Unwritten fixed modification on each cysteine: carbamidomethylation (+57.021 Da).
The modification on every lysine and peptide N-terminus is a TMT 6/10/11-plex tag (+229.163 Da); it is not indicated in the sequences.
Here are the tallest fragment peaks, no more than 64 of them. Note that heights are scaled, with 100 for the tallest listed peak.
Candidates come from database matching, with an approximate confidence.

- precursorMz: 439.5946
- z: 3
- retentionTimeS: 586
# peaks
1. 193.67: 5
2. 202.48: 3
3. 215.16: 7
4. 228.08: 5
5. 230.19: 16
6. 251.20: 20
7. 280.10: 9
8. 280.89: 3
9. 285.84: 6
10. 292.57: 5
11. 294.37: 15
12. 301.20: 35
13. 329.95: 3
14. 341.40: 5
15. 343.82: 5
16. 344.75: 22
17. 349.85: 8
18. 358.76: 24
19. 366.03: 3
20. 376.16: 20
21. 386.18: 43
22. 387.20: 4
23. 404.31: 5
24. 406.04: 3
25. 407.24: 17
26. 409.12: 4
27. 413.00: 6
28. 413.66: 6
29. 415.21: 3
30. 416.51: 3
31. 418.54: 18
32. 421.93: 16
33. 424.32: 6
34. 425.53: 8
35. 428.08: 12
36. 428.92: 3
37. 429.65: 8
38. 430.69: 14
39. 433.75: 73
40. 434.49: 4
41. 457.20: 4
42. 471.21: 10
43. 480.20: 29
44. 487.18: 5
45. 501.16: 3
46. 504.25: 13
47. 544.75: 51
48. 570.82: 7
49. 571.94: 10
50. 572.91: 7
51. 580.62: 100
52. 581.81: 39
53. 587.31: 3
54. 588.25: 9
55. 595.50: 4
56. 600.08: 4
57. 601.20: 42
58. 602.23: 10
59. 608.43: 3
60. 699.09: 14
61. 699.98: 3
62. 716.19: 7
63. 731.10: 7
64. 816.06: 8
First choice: RDSQPQK, probability 99%
Modified residues: only the fixed ones
Monoisotopic mass: 1315.7614 Da
Error: +0.4 ppm
Bond coverage: 6 of 6
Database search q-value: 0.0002
Protein match: KRR1 small subunit processome component homolog (Krr1, Q8BGA5)
Position in protein: 15-21
Observed mass: 1315.762 Da
Order taken from the database: none
Assigned peaks: {"376.16": "y1+", "504.25": "y2+", "601.20": "y3+", "301.20": "y3++", "386.18": "b1+", "501.16": "b2+", "251.20": "b2++", "588.25": "b3+", "716.19": "b4+", "358.76": "b4++", "407.24": "b5++", "471.21": "b6++", "349.85": "b4-H2O++", "433.75": "precursor-H2O+++", "387.20": "b1+ isotope", "602.23": "y3+ isotope"}

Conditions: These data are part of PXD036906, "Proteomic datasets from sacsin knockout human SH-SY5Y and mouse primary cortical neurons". The sample was sourced from Mus musculus. Digestion: trypsin. Fragmentation used: CID. Low-resolution MS/MS; allow 0.5 m/z on fragment masses.